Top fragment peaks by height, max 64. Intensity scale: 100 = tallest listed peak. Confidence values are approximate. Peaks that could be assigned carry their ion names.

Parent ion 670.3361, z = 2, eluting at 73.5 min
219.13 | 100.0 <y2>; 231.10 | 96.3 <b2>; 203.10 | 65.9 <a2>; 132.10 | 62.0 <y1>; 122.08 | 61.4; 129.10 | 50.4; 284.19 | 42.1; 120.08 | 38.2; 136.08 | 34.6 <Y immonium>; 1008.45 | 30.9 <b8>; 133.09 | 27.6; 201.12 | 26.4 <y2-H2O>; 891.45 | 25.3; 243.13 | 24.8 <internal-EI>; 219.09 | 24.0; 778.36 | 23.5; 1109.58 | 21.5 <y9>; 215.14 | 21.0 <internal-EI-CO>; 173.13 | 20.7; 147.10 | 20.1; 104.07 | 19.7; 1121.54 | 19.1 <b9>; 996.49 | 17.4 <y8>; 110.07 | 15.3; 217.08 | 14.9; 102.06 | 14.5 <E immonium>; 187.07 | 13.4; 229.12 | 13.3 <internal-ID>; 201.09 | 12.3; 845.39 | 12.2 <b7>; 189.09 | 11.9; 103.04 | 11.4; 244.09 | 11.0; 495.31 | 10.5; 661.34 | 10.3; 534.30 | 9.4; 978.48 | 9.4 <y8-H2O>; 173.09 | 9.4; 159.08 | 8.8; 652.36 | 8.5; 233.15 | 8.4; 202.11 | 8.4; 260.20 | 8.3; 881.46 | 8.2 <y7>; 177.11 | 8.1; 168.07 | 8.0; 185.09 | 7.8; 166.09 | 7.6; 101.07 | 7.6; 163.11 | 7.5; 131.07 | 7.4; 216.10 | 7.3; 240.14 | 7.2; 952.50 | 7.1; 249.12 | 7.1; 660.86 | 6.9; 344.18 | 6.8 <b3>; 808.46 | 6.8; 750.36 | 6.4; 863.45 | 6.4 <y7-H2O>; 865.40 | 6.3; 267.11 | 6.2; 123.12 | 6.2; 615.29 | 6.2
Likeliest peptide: TEIDEKEYISL 0.99
Modified residues: none | Chemical formula: C59H94N12O23 | Calculated monoisotopic mass: 1338.6555 Da | Precursor mass error: +1.6 ppm | Bond coverage: 7 of 10 | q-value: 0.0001 | Taxon: Homo sapiens | Stretches of unproven order: T1-E2, E5-E7

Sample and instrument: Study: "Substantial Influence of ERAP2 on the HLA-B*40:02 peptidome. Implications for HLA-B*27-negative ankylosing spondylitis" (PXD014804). Organism(s): Homo sapiens. Sample details: strain: HMy2.C1R transfected with HLA-B*40:02; material: B lymphoblastoid cells; extract: HLA class I-bound peptides (W6/32 immunoaffinity, acid elution). Protease: none. Instrument: Q Exactive, HCD.